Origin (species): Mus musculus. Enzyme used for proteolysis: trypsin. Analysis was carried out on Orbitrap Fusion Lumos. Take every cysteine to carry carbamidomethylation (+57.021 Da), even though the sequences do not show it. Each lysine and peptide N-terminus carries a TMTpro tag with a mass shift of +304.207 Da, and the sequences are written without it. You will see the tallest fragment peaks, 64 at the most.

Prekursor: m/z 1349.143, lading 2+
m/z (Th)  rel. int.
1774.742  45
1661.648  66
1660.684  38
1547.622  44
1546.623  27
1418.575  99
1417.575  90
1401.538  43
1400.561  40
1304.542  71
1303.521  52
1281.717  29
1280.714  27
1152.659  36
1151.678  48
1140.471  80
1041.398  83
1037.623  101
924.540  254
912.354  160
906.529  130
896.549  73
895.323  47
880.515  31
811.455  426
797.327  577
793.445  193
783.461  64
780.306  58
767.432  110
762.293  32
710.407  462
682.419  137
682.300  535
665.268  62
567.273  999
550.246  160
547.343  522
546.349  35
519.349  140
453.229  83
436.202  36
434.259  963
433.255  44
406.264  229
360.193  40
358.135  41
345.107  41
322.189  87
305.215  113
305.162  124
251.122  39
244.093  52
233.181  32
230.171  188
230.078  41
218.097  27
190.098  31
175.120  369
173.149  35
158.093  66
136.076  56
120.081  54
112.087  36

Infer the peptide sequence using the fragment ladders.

A neutral mass of 2696.271 Da follows from the precursor at m/z 1349.143 with charge 2+.

The y ladder begins at 19.018 (water plus a proton) and is read from the C-terminus:
y1 175.120: +156.102 = R
y2 322.189: +147.069 = F
y3 453.229: +131.040 = M
y4 567.273: +114.044 = N
y5 682.300: +115.027 = D
y6 797.327: +115.027 = D
y7 912.354: +115.027 = D
y8 1041.398: +129.044 = E
y9 1140.471: +99.073 = V
y10 1303.521: +163.050 = Y
y11 1417.575: +114.054 = N
y12 1546.623: +129.048 = E
Remainder from the last y ion to MH+: 1150.66 = an unread stretch

Series: b; read from: N-terminus; start: a proton (1.007):
b1 434.259: +433.252 = E with the terminal +304.21
b2 547.343: +113.084 = L/I
b3 710.407: +163.064 = Y
b4 811.455: +101.048 = T
b5 924.540: +113.085 = L/I
b6 1037.623: +113.083 = L/I
b8 1280.714: +243.091 = a gap consistent with D + Q, or E + N, or G + W

b 1037.623 plus y 1546.623 differs from the neutral mass plus two protons by 114.04 = N

The assignment is ELYTLLNENYVEDDDNMFR, and calculation gives its mass as 2696.260 Da. These steps cannot tell L from I.

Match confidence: firm, 99%
Peak labels: 175.12 is y1, 322.19 is y2, 453.23 is y3, 567.27 is y4, 682.30 is y5, 797.33 is y6, 912.35 is y7, 1041.40 is y8, 1140.47 is y9, 1303.52 is y10, 1417.58 is y11, 1546.62 is y12, 434.26 is b1, 547.34 is b2, 710.41 is b3, 811.46 is b4, 924.54 is b5, 1037.62 is b6, 1280.71 is b8, 158.09 is y1-17, 305.16 is y2-17, 436.20 is y3-17, 550.25 is y4-17, 665.27 is y5-17, 780.31 is y6-17, 895.32 is y7-17, 793.45 is b4-18, 906.53 is b5-18, 406.26 is a1, 519.35 is a2, 783.46 is a4, 896.55 is a5, 230.08 is internal DN, 244.09 is internal NE, 345.11 is internal DDN, 358.14 is internal NEN, 112.09 is imm. R-17, 120.08 is imm. F, 136.08 is imm. Y, 305.22 is whole tag, 1281.72 is b8 iso1, 1418.58 is y11 iso1, 1547.62 is y12 iso1